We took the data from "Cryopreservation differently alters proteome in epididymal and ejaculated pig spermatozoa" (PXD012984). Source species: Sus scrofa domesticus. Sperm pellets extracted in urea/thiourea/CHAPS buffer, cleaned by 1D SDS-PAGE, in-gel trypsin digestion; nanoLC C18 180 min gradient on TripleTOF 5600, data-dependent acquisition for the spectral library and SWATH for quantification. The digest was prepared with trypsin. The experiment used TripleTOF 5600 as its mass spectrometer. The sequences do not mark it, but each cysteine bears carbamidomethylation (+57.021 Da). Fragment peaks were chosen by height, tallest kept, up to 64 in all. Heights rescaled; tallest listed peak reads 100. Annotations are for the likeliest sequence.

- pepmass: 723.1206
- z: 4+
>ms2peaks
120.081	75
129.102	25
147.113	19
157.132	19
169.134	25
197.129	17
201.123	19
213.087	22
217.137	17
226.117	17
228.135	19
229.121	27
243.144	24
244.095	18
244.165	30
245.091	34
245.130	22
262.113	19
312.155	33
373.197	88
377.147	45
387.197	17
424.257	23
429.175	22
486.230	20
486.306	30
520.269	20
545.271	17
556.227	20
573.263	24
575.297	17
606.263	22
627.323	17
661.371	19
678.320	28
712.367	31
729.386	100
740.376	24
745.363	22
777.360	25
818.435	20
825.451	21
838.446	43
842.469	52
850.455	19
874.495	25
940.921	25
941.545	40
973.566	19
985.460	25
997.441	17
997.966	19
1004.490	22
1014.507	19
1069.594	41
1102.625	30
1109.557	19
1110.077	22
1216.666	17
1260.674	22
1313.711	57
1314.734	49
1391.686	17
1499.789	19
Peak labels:
147.113 y1+
244.165 y2+
486.306 y5+
729.386 y7+
842.469 y8+
941.545 y9+
1069.594 y10+
1216.666 y11+
1313.711 y12+
1499.789 y13+
1109.557 y19++
838.446 y22+++
377.147 b3+
573.263 b5+
129.102 y1-H2O+
712.367 y7-NH3+
825.451 y8-NH3+
245.091 b2-NH3+
545.271 a5+
243.144 int GGK
312.155 int DPV
575.297 int M(ox)KLW
120.081 imm. F
Likeliest peptide: FNDPVVQSDM(ox)KLWPFQVINEGGKPK (prob. 0.99)
Theoretical neutral mass: 2888.4531 Da
Precursor mass error: +0.1 ppm
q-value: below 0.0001
Observed mass: 2888.453 Da
Residues whose order the peaks leave open: F1-D3, P4-V5, Q7-L12, N19-E20, G21-K23